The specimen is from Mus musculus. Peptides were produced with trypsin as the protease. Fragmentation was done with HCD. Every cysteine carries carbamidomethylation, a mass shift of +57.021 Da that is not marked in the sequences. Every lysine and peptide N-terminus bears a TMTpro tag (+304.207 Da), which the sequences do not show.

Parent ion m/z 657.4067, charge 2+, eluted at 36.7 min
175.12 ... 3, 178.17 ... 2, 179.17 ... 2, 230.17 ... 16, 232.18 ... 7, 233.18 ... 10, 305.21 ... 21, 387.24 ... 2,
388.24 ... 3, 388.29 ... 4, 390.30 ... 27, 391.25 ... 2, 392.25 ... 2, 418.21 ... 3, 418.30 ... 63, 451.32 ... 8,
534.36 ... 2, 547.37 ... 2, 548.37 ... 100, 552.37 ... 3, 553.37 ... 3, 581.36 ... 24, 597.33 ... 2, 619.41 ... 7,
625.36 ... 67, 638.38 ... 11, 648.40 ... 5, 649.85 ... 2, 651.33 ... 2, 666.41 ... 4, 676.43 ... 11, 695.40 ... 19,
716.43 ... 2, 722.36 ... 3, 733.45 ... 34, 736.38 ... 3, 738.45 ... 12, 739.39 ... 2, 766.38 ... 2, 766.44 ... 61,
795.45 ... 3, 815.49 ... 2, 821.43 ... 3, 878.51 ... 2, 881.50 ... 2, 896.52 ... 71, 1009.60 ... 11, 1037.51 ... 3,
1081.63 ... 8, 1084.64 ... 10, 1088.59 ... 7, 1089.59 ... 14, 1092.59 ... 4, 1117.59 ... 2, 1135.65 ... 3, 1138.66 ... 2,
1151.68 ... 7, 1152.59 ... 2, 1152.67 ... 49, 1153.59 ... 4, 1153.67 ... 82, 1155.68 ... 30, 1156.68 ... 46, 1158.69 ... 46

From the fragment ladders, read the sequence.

The precursor m/z of 657.4067 at charge 2+ translates to a neutral mass of 1312.799 Da.

The y ions, taken from the C-terminus, build up from water plus a proton (19.018):
y1 451.32: +432.30 = K(+304.21)
y2 548.37: +97.05 = P
y3 619.41: +71.04 = A
y4 676.43: +57.02 = G
y5 733.45: +57.02 = G
y6 896.52: +163.07 = Y
Going from the last y ion to the whole peptide (MH+): 417.29 = L/I with the terminal +304.21

b ladder, starting at 1.007 for a proton, read from the N-terminus:
b1 418.30: +417.29 = L/I with the terminal +304.21
b2 581.36: +163.06 = Y
b3 638.38: +57.02 = G
b4 695.40: +57.02 = G
b5 766.44: +71.04 = A
From: last b ion; to: whole peptide (MH+ - H2O); difference: 529.36 = perhaps K(+304.21) + P (order unknown)

The peptide IYGGAPK is the match, with a theoretical mass of 1312.800 Da. The mass differences alone cannot distinguish L from I.

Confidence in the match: firm
Labelled peaks: 548.37 y2 | 896.52 y6 | 418.30 b1 | 766.44 b5 | 733.45 y5 | 390.30 a1 | 581.36 b2 | 305.21 tag ion | 695.40 b4 | 738.45 a5 | 638.38 b3 | 676.43 y4 | 451.32 y1 | 619.41 y3 | 648.40 precursor-18^2 | 553.37 a2 | 716.43 y5-17